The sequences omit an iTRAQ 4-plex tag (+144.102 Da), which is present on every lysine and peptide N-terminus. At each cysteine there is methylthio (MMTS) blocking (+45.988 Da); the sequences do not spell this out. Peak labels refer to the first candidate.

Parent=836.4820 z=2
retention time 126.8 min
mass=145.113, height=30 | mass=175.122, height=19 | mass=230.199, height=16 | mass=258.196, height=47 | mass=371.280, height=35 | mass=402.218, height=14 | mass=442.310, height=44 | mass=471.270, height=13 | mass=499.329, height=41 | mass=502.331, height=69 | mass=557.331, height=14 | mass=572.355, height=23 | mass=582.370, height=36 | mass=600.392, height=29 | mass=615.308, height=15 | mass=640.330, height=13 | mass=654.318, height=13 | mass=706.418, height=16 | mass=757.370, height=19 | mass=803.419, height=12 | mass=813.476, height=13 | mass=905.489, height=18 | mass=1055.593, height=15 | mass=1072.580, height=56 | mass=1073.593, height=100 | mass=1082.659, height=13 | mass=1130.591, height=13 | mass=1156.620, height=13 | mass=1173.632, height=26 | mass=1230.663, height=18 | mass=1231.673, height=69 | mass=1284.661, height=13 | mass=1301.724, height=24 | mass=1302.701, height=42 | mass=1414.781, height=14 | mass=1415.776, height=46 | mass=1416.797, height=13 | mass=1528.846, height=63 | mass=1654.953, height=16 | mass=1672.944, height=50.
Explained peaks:
mz,ion
175.12,y_1
502.33,y_4
1072.58,y_10
1173.63,y_11
1230.66,y_12
1301.72,y_13
1414.78,y_14
258.20,b_1
371.28,b_2
442.31,b_3
499.33,b_4
600.39,b_5
1055.59,y_10-NH3
1156.62,y_11-NH3
1284.66,y_13-NH3
582.37,b_5-H2O
230.20,a_1
Candidate: LLAGTPASSIDTIIR 99%
Mods: only the fixed ones | Formula: C71[13C]3H130N19[15N]O23 | Calculated monoisotopic mass: 1670.9689 Da | Intensity explained: 45% | Bond coverage: 7 of 14 | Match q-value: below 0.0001 | Precursor neutral mass: 1670.949 Da | Order not shown by the fragments: P6-D11, T12-I14

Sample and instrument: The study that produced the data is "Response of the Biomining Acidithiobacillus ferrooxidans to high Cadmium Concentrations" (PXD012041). Sample origin: Acidithiobacillus ferrooxidans ATCC 53993. Sample conditions: strain: ATCC 53993; material: cells; itraq mix: control (114), adapted to 100 mM CdSO4 (115), 60 min shock in 75 mM CdSO4 (116). Proteins were subjected to digestion with trypsin. The instrument in this experiment was TripleTOF 5600.